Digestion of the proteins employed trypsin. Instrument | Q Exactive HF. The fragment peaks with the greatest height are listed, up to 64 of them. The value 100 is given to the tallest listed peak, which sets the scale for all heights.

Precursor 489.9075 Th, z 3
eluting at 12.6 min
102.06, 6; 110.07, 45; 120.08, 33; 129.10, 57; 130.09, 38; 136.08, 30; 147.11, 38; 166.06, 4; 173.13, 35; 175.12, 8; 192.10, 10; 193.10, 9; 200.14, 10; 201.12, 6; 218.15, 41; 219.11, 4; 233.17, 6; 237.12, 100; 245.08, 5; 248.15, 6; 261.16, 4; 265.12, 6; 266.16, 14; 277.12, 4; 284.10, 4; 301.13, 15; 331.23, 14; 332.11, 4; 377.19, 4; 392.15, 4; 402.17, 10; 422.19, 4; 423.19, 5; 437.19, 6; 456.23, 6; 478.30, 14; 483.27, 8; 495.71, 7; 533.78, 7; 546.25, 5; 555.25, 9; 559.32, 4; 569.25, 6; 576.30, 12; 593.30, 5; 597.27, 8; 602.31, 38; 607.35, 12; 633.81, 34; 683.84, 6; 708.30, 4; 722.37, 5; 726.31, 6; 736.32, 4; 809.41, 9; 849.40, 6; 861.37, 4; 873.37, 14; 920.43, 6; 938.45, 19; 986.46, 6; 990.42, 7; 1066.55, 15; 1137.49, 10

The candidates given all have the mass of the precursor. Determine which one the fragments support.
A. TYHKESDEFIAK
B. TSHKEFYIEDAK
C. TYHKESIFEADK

Choose A, TYHKESDEFIAK. b and y ions with a match: 19 for A, 3 for B and 10 for C.

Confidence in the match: almost certain
Explained peaks:
102.06: immonium E
110.07: immonium H
120.08: immonium F
129.10: y(1)-H2O
130.09: y(1)-NH3
136.08: immonium Y
147.11: y(1)
200.14: y(2)-H2O
201.12: y(2)-NH3
218.15: y(2)
233.17: internal FI-CO
237.12: a(2)
245.08: internal DE
261.16: internal FI
265.12: b(2)
266.16: internal HK
277.12: internal EF
301.13: internal YH
331.23: y(3)
332.11: internal ESD
392.15: internal DEF
402.17: b(3)
422.19: b(7)-H2O²⁺
456.23: y(11)³⁺
478.30: y(4)
495.71: b(8)²⁺
533.78: y(9)²⁺
569.25: b(9)²⁺
593.30: y(10)-H2O²⁺
602.31: y(10)²⁺
607.35: y(5)
683.84: y(11)²⁺
722.37: y(6)
809.41: y(7)
861.37: b(7)
920.43: y(8)-H2O
938.45: y(8)
990.42: b(8)
1066.55: y(9)
1137.49: b(9)